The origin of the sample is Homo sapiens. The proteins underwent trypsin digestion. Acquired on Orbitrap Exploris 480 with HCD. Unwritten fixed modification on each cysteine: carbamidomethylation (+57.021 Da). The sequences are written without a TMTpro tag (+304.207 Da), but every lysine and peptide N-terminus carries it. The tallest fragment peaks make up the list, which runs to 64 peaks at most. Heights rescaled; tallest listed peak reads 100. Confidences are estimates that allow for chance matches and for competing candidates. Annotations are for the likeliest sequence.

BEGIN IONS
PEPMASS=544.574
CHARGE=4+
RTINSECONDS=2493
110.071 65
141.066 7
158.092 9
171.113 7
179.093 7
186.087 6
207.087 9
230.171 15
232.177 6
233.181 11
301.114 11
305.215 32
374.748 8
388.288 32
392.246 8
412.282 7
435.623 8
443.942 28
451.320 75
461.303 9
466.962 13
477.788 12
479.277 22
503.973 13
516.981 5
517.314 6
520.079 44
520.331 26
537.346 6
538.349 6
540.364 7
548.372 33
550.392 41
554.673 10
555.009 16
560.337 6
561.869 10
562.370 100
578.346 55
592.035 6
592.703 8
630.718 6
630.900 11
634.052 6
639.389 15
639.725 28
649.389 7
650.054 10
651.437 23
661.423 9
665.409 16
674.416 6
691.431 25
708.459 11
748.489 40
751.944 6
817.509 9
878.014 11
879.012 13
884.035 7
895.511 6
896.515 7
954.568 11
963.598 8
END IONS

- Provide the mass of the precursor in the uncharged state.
  Using (m/z − 1.00728) × 4, the mass is 2174.267 Da.

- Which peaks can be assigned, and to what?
  451.320: y1 +K, 550.392: y2 +V, 651.437: y3 +T, 748.489: y4 +P, 374.748: y4++, 392.246: b1 +S, 479.277: b2 +S, 578.346: b3 +V, 691.431: b4 +I, 562.370: b5++ +K, 630.900: b6++ +H, 817.509: y5-H3PO4, 954.568: y6-H3PO4, 477.788: y6-H3PO4++, 560.337: b3-H2O, 665.409: b7-H3PO4++, 520.079: precursor-H3PO4++++, 110.071: imm H, 305.215: tag ion, 520.331: precursor-H3PO4++++ isotope

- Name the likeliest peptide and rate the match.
  1) SSVIKHS(ph)PTVK: 99%

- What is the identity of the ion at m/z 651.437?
  That's y3 at m/z 651.437, in other words the last 3 residues (TVK), charge 1+.

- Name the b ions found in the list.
  b1, b2, b3, b4, b5 and b6.

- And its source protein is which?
  MAP kinase-activating death domain protein (MADD, Q8WXG6), residues 915 to 925.